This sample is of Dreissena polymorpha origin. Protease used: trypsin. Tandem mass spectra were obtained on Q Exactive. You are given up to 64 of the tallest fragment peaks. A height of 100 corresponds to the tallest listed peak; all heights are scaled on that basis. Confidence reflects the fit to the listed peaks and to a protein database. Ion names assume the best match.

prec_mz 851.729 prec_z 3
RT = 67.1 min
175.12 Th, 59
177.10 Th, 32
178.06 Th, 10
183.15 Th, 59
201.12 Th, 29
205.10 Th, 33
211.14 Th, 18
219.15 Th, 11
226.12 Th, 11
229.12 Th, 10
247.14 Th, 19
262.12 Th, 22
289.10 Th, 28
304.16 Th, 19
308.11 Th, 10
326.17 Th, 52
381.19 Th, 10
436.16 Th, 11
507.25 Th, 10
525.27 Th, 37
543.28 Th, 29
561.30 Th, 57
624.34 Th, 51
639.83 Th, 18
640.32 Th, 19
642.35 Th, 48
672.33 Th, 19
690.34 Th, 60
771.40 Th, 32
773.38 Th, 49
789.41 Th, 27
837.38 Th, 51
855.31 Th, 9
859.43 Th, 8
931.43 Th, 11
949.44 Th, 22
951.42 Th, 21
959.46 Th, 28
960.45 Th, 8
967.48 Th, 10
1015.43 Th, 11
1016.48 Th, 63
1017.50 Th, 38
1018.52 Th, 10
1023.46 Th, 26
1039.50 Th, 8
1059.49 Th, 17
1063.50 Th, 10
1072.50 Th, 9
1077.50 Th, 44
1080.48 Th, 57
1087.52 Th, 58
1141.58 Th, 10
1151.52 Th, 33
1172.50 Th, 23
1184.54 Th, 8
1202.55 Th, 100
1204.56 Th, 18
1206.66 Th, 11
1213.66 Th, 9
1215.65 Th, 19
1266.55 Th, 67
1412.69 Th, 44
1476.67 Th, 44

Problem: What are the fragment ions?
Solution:
y11-CH4SO 1202.55
y11 1266.55
y9-CH4SO 1016.48
y6 690.34
int(PI-CO) 183.15
y1 175.12
y10-CH4SO 1087.52
y9 1080.48
y5 561.30
int(PID) 326.17
b6-H2O 624.34
y7 837.38
y7-CH4SO 773.38
b6 642.35
b9 1077.50
y13 1476.67
y13-CH4SO 1412.69
b5-H2O 525.27
y10 1151.52
b7-H2O 771.40
int(TV) 201.12
b5 543.28
int(C(cam)Q) 289.10
y8-CH4SO 959.46
b7 789.41
y8 1023.46
b8 949.44
y6-H2O 672.33
y2 304.16
int(VF) 247.14
int(PI) 211.14
b9-H2O 1059.49
int(QP) 226.12
int(FC(cam)Q) 436.16
int(VF-CO) 219.15
b8-H2O 931.43
int(FC(cam)) 308.11
int(ID) 229.12

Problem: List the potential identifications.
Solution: EGDKIVFC(cam)QPIDAGWM(ox)EGTVER
Conf.: 99%

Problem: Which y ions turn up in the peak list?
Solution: y1, y2, y5, y6, y7, y8, y9, y10, y11 and y13.

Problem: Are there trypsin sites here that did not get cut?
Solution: Uncut after K4; total 1.